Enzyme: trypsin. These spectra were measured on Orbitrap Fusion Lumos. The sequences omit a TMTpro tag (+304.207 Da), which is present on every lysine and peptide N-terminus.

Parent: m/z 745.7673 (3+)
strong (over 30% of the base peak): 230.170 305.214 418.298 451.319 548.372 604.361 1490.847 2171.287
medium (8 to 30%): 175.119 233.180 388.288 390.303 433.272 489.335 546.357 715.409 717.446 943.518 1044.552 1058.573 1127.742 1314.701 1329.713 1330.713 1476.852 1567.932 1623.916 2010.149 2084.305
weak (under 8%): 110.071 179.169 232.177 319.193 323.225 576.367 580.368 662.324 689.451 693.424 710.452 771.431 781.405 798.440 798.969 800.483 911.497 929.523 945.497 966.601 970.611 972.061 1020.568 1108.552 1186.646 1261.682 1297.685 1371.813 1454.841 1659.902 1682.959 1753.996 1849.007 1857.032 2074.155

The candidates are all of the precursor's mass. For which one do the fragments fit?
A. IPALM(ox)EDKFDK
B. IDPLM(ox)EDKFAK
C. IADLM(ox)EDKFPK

IADLM(ox)EDKFPK, listed as C.

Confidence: 99%
Assigned peaks:
- 548.372: y2
- 604.361: b3
- 418.298: b1
- 305.214: tag ion
- 451.319: y1
- 1127.742: y4
- 390.303: a1
- 1044.552: b7-CH4SO
- 717.446: b4
- 1623.916: b9-CH4SO
- 489.335: b2
- 1476.852: b8-CH4SO
- 1567.932: y8-CH4SO
- 1753.996: y10-CH4SO
- 1108.552: b7
- 800.483: b5-CH4SO
- 689.451: a4
- 1682.959: y9-CH4SO
- 929.523: b6-CH4SO
- 576.367: a3
- 1454.841: y7-CH4SO
- 1371.813: y6